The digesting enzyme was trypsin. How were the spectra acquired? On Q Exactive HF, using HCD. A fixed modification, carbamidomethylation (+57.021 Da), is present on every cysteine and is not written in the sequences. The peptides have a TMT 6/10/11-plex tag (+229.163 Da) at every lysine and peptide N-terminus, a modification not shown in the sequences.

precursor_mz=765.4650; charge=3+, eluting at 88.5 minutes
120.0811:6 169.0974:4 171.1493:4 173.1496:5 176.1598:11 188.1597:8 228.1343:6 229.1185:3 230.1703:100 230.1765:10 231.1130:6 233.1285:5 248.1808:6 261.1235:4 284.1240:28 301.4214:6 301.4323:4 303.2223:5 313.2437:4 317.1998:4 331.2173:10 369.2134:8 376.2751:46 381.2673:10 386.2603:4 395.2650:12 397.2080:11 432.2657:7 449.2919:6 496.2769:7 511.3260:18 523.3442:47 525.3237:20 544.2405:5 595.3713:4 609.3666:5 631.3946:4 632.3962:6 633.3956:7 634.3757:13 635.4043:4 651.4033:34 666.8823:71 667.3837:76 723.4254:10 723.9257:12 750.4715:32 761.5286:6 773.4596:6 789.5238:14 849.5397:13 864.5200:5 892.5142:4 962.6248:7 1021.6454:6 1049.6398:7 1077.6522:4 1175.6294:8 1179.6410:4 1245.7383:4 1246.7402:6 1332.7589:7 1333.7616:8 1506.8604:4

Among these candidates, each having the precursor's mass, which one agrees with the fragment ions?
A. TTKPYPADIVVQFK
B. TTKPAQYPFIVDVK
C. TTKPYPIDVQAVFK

Candidate A. Matched b and y ions by option: 18 for A, 5 for B and 9 for C.

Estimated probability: 99%
Annotation:
- 376.2751: y1
- 523.3442: y2
- 651.4033: y3
- 750.4715: y4
- 849.5397: y5
- 962.6248: y6
- 1077.6522: y7
- 1245.7383: y9
- 331.2173: b1
- 432.2657: b2
- 789.5238: b3
- 395.2650: b3++
- 1049.6398: b5
- 525.3237: b5++
- 609.3666: b7++
- 1332.7589: b8
- 666.8823: b8++
- 723.4254: b9++
- 633.3956: y3-H2O
- 634.3757: y3-NH3
- 386.2603: b3-H2O++
- 303.2223: a1
- 761.5286: a3
- 1021.6454: a5
- 169.0974: internal PA
- 228.1343: internal VQ
- 229.1185: internal DI
- 233.1285: internal PY-CO
- 261.1235: internal PY
- 284.1240: internal PAD
- 397.2080: internal PADI
- 496.2769: internal PADIV
- 544.2405: internal PYPAD
- 120.0811: imm F
- 230.1703: whole tag
- 667.3837: b8++ isotope
- 723.9257: b9++ isotope
- 1246.7402: y9 isotope
- 1333.7616: b8 isotope